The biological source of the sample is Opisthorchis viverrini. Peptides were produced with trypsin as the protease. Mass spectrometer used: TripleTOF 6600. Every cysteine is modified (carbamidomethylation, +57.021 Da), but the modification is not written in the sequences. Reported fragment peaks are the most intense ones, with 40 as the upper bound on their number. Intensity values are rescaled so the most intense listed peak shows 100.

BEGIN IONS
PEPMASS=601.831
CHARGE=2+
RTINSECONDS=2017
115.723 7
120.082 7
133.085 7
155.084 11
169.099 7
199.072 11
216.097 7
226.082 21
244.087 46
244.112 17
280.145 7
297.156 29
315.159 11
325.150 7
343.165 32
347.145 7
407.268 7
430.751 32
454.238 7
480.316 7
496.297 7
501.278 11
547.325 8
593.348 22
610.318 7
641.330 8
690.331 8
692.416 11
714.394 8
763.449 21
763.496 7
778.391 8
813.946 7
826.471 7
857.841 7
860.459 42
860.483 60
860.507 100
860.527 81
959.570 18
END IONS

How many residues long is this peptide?
Number of residues: 10.

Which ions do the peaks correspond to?
imm(F) 120.082
internal PA 169.099
a2+ 216.097
b2-H2O+ 226.082
b2+ 244.087
a3+ 315.159
b3-H2O+ 325.150
b3+ 343.165
y3+ 407.268
y7++ 430.751
internal PAVW 454.238
y4+ 593.348
b6+ 610.318
y5+ 692.416
internal PAVWFL 714.394
y6+ 763.449
b7-H2O+ 778.391
y7+ 860.507
y8+ 959.570

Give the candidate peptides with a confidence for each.
ENVPAVWFLK (0.99)

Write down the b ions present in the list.
b2, b3 and b6.

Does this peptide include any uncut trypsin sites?
There are none.

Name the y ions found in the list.
y3, y4, y5, y6, y7 and y8.

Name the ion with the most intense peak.
m/z 860.507 = y7+; the last 7 residues (PAVWFLK), charge 1+.